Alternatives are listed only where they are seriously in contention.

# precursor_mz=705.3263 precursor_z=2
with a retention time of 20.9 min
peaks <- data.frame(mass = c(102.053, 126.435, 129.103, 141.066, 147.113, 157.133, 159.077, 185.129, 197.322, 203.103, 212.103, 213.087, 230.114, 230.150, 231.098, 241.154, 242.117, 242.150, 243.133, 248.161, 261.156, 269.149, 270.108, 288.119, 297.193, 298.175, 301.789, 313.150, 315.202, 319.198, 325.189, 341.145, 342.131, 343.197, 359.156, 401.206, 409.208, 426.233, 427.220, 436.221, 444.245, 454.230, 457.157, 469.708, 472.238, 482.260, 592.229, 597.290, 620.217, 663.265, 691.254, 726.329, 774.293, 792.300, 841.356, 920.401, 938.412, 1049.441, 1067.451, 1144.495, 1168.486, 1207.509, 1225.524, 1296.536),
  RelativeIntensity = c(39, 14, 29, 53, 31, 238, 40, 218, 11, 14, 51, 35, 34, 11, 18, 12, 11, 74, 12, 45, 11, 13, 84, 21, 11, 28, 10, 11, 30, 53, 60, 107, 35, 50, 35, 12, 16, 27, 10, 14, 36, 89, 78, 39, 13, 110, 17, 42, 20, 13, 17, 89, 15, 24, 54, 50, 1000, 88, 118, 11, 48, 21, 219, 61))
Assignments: 938.41 = y8, 157.13 = a2, 1225.52 = y11, 185.13 = b2, 1067.45 = y9, 482.26 = y4, 726.33 = y6, 454.23 = b5-18, 1049.44 = y9-18, 270.11 = internal-GTE-18, 457.16 = internal-PDED, 242.15 = b3, 325.19 = b4-18, 841.36 = y7, 319.20 = y3, 141.07 = internal-GT-18, 212.10 = internal-AGT-18, 920.40 = y8-18, 343.20 = b4, 1168.49 = y10, 248.16 = y2, 597.29 = y5, 159.08 = internal-GT, 102.05 = immonium E, 469.71 = y8(2+), 444.25 = a5, 359.16 = internal-AGTE, 213.09 = internal-PD, 342.13 = internal-EPD, 230.11 = internal-AGT, 147.11 = y1, 315.20 = a4, 129.10 = y1-18, 1207.51 = y11-18, 288.12 = internal-GTE, 620.22 = internal-PDEDY, 231.10 = internal-TE, 691.25 = internal-PDEDYA, 203.10 = internal-TE-28, 472.24 = b5, 230.15 = y2-18
Interpretation: LAGTEPDEDYATK
Confidence: 99%
PTMs: none
Molecular formula: C60H92N14O25
Precursor mass error: +1.6 ppm
Intensity explained: 88%
Bonds covered: 11 of 12
From protein: C-1-tetrahydrofolate synthase, cytoplasmic (SMACR_06300, A0A8S9A023)
Protein positions: 861-873
Species: Sordaria macrospora
Observed mass: 1408.638 Da

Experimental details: This one is from Sordaria macrospora. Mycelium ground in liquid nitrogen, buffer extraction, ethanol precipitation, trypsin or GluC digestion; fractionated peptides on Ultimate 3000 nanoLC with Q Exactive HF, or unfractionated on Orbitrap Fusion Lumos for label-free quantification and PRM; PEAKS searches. The peptides come from proteins digested with trypsin.